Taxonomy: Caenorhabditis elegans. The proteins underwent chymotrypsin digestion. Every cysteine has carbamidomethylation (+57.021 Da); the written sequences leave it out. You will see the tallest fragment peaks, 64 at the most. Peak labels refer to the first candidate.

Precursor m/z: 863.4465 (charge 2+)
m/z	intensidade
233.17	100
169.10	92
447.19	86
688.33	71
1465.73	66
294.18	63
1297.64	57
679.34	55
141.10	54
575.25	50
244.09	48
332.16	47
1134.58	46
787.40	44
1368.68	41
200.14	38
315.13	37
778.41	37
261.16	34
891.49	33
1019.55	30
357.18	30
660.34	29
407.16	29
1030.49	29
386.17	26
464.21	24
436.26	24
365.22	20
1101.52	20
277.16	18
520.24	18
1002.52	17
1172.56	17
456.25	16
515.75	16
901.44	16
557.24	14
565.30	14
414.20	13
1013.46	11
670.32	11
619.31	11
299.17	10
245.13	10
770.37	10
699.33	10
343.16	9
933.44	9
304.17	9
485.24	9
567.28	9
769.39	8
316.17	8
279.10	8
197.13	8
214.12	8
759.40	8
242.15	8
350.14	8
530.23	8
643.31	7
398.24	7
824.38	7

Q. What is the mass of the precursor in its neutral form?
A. Subtract 1.00728 from the m/z and multiply the result by 2: 1724.878 Da.

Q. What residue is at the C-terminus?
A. Phenylalanine, F.

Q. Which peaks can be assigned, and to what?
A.
m/z 294.18: y2 +KF
m/z 365.22: y3 +A
m/z 436.26: y4 +A
m/z 565.30: y5 +E
m/z 679.34: y6 +N
m/z 778.41: y7 +V
m/z 891.49: y8 +L
m/z 1019.55: y9 +Q
m/z 1134.58: y10 +D
m/z 1297.64: y11 +Y
m/z 1368.68: y12 +A
m/z 1465.73: y13 +P
m/z 261.16: b2 +IF
m/z 277.16: y2-NH3
m/z 1002.52: y9-NH3
m/z 233.17: a2
m/z 315.13: int(NEA)
m/z 316.17: int(FPA)
m/z 332.16: int(PAY)
m/z 343.16: int(VNE)
m/z 350.14: int(AYD)
m/z 357.18: int(DQL)
m/z 386.17: int(NEAA)
m/z 407.16: int(YDQ)
m/z 414.20: int(VNEA)
m/z 447.19: int(PAYD)
m/z 456.25: int(DQLV)
m/z 520.24: int(YDQL)
m/z 575.25: int(PAYDQ)
m/z 688.33: int(PAYDQL)

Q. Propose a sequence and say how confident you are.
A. IFPAYDQLVNEAAKF (prob. 99%)